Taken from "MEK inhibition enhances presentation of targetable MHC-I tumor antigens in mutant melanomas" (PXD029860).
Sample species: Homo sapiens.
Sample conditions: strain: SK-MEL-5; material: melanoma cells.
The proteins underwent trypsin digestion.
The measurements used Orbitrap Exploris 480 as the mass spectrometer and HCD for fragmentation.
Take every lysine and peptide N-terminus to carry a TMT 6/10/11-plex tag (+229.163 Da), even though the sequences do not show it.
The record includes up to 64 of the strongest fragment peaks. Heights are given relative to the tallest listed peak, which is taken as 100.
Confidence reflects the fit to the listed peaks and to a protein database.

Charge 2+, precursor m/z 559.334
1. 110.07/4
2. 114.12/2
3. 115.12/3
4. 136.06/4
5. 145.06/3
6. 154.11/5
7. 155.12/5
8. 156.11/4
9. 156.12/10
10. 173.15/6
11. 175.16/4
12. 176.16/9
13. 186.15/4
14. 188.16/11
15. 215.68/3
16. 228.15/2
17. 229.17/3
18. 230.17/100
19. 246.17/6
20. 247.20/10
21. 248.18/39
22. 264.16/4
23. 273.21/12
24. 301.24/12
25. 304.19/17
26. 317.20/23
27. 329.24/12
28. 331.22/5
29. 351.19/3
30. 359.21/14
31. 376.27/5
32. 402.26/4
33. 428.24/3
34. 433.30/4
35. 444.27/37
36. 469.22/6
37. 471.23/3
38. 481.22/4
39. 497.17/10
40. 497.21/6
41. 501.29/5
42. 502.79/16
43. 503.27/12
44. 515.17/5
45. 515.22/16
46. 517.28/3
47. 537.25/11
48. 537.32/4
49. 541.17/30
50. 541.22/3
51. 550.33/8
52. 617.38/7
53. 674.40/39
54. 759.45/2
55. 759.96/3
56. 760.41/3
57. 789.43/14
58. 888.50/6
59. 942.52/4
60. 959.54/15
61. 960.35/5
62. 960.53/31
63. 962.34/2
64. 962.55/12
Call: VDGPSGK (highly likely, 95%)
Share of listed intensity explained: 36%
Bond coverage: 5 of 6
Species: Homo sapiens
Observed mass: 1116.653 Da
Termini: one end was not made by the enzyme
Labelled peaks: 230.17 intact tag, 301.24 a1, 329.24 b1, 376.27 y1, 433.30 y2, 444.27 b2, 501.29 b3, 550.33 prec-18^2+, 617.38 y4, 674.40 y5, 789.43 y6